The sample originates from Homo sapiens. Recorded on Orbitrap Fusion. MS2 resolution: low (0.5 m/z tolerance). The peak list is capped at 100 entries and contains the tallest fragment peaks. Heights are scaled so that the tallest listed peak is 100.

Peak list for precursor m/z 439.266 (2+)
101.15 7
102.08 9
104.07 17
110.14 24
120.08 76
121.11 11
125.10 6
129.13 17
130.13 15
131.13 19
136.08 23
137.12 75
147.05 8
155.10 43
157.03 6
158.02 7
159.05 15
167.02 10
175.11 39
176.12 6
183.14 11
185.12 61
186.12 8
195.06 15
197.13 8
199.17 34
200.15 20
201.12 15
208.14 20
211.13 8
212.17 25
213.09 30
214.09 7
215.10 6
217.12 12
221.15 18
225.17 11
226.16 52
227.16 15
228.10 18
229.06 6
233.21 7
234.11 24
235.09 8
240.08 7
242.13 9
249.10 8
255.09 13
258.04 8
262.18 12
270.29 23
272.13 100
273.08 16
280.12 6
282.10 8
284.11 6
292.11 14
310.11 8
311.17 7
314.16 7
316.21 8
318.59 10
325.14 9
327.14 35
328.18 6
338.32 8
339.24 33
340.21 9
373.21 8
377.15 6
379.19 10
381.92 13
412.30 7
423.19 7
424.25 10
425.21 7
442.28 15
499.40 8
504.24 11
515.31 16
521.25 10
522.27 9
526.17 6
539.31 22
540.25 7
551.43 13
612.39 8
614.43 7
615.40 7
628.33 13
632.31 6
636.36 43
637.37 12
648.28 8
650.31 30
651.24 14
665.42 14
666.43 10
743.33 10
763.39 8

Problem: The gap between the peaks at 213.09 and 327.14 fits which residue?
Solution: It works out to 114.05, which fits asparagine (N) (residue mass 114.04).

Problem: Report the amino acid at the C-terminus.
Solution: Lysine (K)

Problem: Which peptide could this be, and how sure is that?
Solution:
  DPNIVIAK[+8.0142]	99%

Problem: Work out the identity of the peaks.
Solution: y1-H2O at 137.12; y1 at 155.10; a2 at 185.12; b2-H2O at 195.06; y2-H2O at 208.14; b2 at 213.09; y2 at 226.16; b3-NH3 at 310.11; b3 at 327.14; y3 at 339.24; y7++ at 381.92; b4-NH3 at 423.19; b5-H2O at 521.25; b5 at 539.31; b5 isotope at 540.25; y5 at 551.43; y6 at 665.42

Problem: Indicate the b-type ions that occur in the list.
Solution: b2, b3 and b5.

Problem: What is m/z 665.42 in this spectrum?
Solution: m/z 665.42 corresponds to y6, i.e. the last 6 residues (NIVIAK), charge 1+.